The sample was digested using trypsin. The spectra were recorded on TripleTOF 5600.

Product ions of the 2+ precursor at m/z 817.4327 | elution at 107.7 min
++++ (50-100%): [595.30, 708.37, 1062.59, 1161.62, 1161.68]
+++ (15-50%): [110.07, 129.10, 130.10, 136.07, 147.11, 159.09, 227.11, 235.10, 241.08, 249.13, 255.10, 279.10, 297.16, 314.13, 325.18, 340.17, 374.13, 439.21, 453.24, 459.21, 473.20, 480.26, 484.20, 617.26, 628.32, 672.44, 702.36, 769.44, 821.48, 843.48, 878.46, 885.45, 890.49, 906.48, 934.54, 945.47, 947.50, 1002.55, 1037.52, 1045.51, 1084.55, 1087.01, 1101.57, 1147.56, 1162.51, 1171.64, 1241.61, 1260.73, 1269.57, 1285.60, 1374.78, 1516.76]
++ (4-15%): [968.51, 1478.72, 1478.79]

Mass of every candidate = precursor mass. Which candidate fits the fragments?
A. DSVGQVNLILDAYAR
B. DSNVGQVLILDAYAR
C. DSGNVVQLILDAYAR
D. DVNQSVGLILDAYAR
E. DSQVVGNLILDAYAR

C, namely DSGNVVQLILDAYAR.

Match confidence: 0.99
Matched peaks: imm Y 136.07; b4 374.13; b5 473.20; y4 480.26; y6 708.37; y8 934.54; y9 1062.59; y10 1161.68; y11 1260.73; y12 1374.78